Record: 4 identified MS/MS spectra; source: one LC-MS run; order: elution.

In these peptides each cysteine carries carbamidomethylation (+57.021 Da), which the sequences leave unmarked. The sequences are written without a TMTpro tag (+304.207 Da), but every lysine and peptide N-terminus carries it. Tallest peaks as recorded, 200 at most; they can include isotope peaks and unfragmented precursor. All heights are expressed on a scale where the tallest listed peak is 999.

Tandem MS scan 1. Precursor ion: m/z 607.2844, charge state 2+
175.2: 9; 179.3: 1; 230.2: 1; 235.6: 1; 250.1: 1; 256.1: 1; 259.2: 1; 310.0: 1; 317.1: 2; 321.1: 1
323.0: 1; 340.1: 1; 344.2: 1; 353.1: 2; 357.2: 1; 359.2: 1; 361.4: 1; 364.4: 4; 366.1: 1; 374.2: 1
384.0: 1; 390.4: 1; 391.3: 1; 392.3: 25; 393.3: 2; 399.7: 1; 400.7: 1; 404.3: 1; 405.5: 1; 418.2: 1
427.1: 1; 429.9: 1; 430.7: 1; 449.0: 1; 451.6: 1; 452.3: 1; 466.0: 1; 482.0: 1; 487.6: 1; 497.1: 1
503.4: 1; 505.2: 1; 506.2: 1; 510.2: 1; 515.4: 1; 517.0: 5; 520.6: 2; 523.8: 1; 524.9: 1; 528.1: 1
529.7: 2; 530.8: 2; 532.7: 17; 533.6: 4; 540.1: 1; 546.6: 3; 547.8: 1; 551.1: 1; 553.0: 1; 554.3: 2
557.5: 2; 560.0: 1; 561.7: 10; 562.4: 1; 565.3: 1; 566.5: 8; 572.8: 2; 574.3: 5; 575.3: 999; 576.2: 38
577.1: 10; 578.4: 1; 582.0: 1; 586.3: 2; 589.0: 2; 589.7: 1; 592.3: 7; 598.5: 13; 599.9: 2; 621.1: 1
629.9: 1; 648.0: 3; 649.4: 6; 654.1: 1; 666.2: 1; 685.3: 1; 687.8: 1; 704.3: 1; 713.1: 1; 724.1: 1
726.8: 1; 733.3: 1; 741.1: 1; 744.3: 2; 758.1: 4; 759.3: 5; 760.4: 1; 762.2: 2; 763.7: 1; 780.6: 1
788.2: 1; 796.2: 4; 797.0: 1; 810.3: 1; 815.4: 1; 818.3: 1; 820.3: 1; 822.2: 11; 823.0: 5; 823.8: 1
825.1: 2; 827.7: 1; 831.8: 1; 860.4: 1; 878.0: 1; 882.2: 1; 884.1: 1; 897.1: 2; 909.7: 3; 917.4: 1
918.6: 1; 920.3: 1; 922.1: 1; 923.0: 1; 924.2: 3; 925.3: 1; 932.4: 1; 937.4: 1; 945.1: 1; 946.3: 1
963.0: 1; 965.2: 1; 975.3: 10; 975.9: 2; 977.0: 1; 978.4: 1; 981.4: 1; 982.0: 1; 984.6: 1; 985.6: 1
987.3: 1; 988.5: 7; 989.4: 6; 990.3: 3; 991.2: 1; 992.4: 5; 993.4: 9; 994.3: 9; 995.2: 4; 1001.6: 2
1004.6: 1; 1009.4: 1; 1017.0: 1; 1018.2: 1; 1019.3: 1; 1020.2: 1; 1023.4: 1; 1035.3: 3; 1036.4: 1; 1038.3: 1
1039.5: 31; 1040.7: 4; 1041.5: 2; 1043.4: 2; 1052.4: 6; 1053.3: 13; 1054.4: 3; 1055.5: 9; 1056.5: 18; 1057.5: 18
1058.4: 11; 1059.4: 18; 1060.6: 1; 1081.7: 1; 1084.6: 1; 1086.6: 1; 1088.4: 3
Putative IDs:
* SPCM[+15.9949]QDR: 0.90
Labelled peaks: b1 392.3 | b1 13C 393.3 | b6 1039.5

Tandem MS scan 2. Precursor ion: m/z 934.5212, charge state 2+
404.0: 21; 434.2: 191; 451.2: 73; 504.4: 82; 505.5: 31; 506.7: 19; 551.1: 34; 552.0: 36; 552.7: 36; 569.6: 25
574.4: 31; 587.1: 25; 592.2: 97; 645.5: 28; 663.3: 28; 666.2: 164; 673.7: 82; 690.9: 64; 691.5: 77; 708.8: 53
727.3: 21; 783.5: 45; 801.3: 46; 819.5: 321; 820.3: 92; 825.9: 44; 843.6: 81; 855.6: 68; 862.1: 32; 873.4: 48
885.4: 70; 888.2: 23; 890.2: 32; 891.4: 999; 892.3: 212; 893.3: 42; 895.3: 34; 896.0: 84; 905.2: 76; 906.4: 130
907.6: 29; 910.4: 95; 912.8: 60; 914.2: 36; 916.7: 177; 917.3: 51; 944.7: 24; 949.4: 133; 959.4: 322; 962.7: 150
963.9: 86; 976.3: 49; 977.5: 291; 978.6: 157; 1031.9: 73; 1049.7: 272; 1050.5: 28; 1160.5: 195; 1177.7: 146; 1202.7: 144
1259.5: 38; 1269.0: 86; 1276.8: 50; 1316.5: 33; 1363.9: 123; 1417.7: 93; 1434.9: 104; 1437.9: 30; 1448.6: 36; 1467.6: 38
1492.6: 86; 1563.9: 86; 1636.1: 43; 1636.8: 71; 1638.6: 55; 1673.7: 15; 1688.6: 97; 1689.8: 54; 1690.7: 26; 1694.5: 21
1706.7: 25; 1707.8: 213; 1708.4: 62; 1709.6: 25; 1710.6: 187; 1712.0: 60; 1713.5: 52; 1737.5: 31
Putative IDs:
* EASVQSAPQGGTK: 0.99
Labelled peaks: b1 434.2 | y1 451.2 | b3-H2O 574.4 | b3 592.2 | a4 663.3 | y4 666.2 | b4 691.5 | b5 819.5 | b5 13C 820.3 | y6-H2O 873.4 | y6 891.4 | y6 13C 892.3 | b6 906.4 | y7-H2O 944.7 | b7-H2O 959.4 | y7 962.7 | y7 13C 963.9 | b7 977.5 | b7 13C 978.6 | y8 1049.7 | y9 1177.7 | b9 1202.7 | y10 1276.8 | b11 1316.5 | y11 1363.9 | b12 1417.7 | y12 1434.9

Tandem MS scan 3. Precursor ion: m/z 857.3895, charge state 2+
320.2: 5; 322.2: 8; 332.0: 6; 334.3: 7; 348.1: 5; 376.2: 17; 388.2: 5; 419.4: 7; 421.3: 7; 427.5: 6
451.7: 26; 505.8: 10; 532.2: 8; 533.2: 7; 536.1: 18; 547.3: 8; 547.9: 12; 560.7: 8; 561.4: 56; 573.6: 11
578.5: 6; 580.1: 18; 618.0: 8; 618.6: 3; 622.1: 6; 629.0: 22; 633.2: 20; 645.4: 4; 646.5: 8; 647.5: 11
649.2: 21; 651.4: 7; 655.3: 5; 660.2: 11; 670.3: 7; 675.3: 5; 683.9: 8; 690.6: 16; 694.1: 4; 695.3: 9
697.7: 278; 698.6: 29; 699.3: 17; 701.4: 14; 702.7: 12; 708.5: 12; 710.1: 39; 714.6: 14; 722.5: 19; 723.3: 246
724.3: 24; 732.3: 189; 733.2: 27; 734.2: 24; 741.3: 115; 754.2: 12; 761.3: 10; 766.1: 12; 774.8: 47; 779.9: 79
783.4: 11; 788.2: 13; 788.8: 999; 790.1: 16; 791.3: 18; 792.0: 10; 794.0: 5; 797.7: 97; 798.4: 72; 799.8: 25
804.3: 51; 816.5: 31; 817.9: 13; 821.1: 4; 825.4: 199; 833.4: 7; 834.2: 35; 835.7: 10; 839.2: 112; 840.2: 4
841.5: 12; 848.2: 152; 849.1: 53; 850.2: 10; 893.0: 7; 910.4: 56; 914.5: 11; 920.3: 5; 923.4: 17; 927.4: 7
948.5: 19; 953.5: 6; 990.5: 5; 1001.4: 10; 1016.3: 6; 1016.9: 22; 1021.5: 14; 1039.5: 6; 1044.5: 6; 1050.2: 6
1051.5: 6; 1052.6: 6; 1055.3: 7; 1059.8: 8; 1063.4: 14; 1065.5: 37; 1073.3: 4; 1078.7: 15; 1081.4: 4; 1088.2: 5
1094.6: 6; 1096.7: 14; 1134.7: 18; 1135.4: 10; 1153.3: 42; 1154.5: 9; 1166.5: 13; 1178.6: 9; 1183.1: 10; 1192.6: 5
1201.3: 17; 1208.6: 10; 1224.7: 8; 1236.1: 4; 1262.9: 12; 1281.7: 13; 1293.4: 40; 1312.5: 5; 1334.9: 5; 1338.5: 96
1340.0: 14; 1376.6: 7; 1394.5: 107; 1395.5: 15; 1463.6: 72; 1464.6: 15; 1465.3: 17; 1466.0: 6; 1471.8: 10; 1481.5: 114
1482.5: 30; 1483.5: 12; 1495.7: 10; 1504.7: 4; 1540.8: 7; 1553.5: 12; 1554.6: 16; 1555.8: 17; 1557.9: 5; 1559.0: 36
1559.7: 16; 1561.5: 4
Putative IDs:
* AGGAGGEGSDDDTSLT: 0.99
Species: Mus musculus
Labelled peaks: b4 561.4 | b7 804.3 | precursor-H2O²⁺ 848.2 | y9 910.4 | y12 1153.3 | y12 13C 1154.5 | b12 1293.4 | y15 1338.5 | b13 1394.5 | b13 13C 1395.5 | b14-H2O 1463.6 | b14-H2O 13C 1464.6 | b14 1481.5 | b14 13C 1482.5

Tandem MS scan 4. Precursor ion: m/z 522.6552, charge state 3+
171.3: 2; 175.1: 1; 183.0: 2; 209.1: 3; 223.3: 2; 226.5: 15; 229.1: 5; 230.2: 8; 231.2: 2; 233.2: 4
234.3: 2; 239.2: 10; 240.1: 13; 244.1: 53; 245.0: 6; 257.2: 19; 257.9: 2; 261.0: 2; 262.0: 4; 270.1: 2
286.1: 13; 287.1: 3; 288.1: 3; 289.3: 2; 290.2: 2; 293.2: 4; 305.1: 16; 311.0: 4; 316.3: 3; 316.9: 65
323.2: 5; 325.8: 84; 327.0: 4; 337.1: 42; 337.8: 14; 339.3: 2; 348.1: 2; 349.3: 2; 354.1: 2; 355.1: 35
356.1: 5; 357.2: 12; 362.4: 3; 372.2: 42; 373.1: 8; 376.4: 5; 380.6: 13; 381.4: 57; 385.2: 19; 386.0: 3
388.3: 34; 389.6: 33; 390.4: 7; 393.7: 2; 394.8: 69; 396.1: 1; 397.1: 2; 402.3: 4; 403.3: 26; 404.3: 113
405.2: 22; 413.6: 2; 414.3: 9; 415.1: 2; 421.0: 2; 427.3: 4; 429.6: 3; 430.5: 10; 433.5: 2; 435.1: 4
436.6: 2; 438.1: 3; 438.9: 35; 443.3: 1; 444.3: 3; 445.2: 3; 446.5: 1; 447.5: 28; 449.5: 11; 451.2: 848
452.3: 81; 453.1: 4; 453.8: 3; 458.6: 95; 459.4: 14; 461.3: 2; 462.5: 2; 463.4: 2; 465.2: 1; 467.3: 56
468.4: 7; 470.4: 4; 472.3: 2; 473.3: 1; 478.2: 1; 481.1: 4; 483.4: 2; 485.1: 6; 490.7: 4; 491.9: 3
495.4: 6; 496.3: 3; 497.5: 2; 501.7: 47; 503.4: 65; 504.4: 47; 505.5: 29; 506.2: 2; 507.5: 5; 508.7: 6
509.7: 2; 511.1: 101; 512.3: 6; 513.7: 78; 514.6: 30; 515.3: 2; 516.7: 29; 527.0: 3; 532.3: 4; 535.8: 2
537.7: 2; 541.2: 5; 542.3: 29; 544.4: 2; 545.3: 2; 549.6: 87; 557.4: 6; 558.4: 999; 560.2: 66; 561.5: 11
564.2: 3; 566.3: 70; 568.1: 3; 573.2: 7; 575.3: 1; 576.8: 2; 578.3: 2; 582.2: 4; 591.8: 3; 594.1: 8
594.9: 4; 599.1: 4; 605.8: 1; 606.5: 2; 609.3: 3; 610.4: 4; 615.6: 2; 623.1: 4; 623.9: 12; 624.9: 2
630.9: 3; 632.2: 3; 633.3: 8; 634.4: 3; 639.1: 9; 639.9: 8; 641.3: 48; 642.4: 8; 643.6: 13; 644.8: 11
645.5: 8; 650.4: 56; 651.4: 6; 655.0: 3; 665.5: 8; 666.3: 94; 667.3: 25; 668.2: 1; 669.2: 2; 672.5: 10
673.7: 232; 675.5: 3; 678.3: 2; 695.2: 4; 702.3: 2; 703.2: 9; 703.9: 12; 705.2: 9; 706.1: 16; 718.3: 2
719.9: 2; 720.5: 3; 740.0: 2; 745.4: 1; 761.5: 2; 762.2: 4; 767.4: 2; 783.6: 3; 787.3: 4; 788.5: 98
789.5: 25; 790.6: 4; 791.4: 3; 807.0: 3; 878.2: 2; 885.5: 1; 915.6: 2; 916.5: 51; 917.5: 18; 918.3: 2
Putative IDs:
* VVGLDQQAK: 0.99
Species: Mus musculus
Labelled peaks: y3²⁺ 325.8 | b5²⁺ 394.8 | b1 404.3 | b1 13C 405.2 | y5²⁺ 447.5 | y1 451.2 | y1 13C 452.3 | b6²⁺ 458.6 | b2 503.4 | b3-H2O 542.3 | b8-H2O²⁺ 549.6 | b8²⁺ 558.4 | y3 650.4 | y3 13C 651.4 | b5 788.5 | b5 13C 789.5 | b6 916.5 | b6 13C 917.5

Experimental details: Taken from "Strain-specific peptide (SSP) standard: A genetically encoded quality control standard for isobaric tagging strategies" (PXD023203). Organism: Mus musculus. Experimental condition: material: liver; mixed channels: liver from 8 mouse strains (129S1/SvImJ, A/J, C57BL/6J, CAST/EiJ, NOD/ShiLtJ, NZO/HlLtJ, PWK/PhJ, WSB/EiJ). The digesting enzyme was trypsin. Instrument used: Orbitrap Eclipse. Fragmentation used: CID. MS2 resolution: low (0.5 m/z tolerance).